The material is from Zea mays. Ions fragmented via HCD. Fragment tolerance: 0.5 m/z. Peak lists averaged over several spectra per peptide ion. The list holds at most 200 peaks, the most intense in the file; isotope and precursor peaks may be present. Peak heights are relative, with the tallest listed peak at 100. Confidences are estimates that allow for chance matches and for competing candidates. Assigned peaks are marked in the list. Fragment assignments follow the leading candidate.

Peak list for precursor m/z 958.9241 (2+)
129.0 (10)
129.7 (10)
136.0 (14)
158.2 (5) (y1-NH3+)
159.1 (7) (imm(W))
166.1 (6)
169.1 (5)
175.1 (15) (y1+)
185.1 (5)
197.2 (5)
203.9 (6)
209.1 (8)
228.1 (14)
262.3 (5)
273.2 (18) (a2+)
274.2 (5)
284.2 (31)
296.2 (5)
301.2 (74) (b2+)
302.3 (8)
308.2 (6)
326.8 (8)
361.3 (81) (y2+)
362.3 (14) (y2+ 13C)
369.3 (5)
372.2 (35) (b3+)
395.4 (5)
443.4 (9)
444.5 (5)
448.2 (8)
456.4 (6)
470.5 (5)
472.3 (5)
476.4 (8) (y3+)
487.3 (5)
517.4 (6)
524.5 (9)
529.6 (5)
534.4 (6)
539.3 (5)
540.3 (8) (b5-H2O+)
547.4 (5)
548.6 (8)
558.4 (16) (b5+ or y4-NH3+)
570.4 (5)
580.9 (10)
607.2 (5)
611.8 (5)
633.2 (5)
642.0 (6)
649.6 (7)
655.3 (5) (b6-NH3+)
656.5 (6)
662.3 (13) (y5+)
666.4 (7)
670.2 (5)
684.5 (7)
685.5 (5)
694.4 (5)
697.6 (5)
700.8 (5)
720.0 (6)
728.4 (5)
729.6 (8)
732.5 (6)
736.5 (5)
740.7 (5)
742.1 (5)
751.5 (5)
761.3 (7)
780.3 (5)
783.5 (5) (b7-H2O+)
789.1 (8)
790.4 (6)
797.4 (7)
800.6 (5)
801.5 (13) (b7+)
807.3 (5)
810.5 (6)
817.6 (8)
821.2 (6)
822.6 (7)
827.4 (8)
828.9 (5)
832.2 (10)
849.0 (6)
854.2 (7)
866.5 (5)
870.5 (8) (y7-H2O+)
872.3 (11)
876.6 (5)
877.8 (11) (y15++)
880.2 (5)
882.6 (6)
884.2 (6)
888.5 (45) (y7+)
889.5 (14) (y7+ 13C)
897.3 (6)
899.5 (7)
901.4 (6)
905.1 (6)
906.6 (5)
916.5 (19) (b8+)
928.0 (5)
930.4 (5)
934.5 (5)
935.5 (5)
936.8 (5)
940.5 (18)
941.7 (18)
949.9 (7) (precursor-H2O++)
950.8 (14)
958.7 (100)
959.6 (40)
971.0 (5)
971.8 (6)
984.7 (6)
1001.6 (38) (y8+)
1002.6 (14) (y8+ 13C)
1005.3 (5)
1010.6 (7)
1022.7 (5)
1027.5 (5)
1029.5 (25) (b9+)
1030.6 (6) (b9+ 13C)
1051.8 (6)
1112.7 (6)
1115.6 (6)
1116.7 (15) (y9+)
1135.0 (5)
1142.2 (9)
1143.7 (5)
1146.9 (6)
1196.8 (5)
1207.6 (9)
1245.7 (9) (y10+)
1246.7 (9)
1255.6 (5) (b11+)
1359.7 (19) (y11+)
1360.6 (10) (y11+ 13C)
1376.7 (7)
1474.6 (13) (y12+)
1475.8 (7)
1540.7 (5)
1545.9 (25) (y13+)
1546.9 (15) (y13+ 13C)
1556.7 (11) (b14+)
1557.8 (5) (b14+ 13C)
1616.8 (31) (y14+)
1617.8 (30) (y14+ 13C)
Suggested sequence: YHAADNEDLPESVDWR
Confidence in the match: almost certain, 99%
Chemical formula: C83H117N23O30
Calculated mass: 1915.8337 Da
Share of listed intensity explained: 44%
Order taken from the database: P10-E11, S12-V13